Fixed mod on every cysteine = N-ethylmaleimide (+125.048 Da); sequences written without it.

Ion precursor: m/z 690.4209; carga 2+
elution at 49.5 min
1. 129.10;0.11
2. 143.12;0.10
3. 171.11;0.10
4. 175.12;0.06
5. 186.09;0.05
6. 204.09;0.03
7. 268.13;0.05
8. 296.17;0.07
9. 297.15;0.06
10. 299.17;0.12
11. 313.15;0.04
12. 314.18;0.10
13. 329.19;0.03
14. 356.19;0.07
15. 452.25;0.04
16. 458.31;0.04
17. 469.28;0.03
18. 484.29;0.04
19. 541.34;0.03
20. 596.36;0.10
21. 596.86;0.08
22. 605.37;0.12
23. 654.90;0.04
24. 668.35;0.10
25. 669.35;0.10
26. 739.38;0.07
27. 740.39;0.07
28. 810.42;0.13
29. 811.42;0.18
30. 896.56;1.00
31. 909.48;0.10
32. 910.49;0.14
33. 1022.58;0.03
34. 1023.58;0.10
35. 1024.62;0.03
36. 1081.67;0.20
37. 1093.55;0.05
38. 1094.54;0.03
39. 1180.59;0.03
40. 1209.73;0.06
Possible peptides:
1. AVQGKPVLEAVIR - 0.99
Molecular formula: C62H110N18O17; Calculated mass: 1378.8296 Da; Precursor error: -1.7 ppm; Bonds covered: 7 of 12; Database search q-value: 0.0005; Precursor neutral mass: 1378.827 Da; Order not shown by the fragments: P6-E9, A10-I12
Identified fragments: 896.56 is y8; 1081.67 is y10; 605.37 is y11++; 299.17 is b3; 171.11 is b2; 143.12 is a2; 314.18 is internal QGK; 596.36 is y11-H2O++; 596.86 is y11-NH3++; 356.19 is b4; 1209.73 is y11; 175.12 is y1; 186.09 is internal QG; 654.90 is y12++; 484.29 is b5; 458.31 is y4; 541.34 is y10++

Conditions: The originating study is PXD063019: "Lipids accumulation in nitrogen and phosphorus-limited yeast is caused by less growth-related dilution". Organisms in this study: Yarrowia lipolytica and Rhodotorula toruloides. Recorded for this sample: strain: IFO0880; material: cells; method: label-free data-dependent acquisition, Orbitrap Fusion Lumos. The digestion used trypsin. For these spectra the fragmentation method was HCD.